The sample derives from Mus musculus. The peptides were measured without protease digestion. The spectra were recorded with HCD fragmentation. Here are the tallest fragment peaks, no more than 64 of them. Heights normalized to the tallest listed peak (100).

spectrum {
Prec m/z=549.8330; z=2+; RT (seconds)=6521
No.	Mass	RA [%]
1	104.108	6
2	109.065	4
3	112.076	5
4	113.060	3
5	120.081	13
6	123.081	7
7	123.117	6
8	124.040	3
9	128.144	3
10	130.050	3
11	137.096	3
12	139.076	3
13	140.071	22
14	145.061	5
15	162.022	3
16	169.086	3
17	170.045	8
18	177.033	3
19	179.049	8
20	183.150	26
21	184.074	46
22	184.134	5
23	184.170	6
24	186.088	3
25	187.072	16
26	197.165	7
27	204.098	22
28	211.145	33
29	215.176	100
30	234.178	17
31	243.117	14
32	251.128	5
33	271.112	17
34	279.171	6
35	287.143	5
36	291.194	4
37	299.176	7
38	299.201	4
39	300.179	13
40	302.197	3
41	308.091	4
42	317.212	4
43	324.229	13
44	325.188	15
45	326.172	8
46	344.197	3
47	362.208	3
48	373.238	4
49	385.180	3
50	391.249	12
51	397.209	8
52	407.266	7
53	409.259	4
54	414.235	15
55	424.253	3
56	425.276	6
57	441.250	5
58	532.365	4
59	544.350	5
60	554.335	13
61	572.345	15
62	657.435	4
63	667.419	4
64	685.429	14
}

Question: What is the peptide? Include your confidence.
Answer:
1. PLLTFIPLNA	secure, 99%

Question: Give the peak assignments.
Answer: 120.081 is imm F, 183.150 is a(2), 186.088 is y(2)-H2O, 187.072 is y(2)-NH3, 204.098 is y(2), 211.145 is b(2), 324.229 is b(3), 325.188 is PLN internal, 344.197 is LTF-H2O internal, 362.208 is LTF internal, 397.209 is y(4)-NH3, 407.266 is b(4)-H2O, 414.235 is y(4), 425.276 is b(4), 544.350 is a(5), 554.335 is b(5)-H2O, 572.345 is b(5), 657.435 is a(6), 667.419 is b(6)-H2O, 685.429 is b(6)

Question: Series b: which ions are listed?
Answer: b2, b3, b4, b5 and b6.